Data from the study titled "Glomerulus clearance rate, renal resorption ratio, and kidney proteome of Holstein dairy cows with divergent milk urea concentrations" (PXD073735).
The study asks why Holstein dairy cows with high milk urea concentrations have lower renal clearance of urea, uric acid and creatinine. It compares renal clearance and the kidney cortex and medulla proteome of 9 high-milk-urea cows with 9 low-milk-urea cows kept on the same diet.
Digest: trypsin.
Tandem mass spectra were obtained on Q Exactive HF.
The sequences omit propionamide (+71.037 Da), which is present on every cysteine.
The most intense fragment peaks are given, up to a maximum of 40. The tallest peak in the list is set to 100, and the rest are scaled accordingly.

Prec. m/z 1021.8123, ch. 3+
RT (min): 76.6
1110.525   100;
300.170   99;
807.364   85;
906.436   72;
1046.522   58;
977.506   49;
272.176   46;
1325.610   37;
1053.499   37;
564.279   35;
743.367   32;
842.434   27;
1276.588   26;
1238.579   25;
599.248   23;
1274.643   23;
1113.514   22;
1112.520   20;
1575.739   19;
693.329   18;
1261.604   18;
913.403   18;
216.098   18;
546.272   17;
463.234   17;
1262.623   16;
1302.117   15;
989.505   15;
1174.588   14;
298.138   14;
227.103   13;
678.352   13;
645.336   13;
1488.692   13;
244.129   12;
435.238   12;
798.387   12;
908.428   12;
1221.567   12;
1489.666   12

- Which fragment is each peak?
  435.238 is y(3) +M[Oxidation]IR; 693.329 is y(5) +EE; 807.364 is y(6) +N; 906.436 is y(7) +V; 1053.499 is y(8) +F; 1110.525 is y(9) +G; 1238.579 is y(10) +Q; 1325.610 is y(11) +S; 1488.692 is y(12) +Y; 300.170 is b(2) +LW; 463.234 is b(3) +Y; 564.279 is b(4) +T; 977.506 is b(8); 1274.643 is b(11) +PEA; 1575.739 is b(13) +WD; 743.367 is y(6)-CH4SO; 842.434 is y(7)-CH4SO; 989.505 is y(8)-CH4SO; 1046.522 is y(9)-CH4SO; 1174.588 is y(10)-CH4SO; 1221.567 is y(10)-NH3; 546.272 is b(4)-H2O; 645.336 is b(5)-H2O; 272.176 is a(2); 216.098 is int(SQ); 227.103 is int(PE); 244.129 is int(DK); 298.138 is int(APE); 599.248 is int(PEAWD)

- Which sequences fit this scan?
  LWYTVDKAPEAWDYSQGFVNEEM[Oxidation]IR
Estimated probability: 99%

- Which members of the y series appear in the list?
  y3, y5, y6, y7, y8, y9, y10, y11 and y12.

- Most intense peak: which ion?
  What appears at m/z 1110.525 is y(9), namely the last 9 residues (GFVNEEMIR), charge 1+.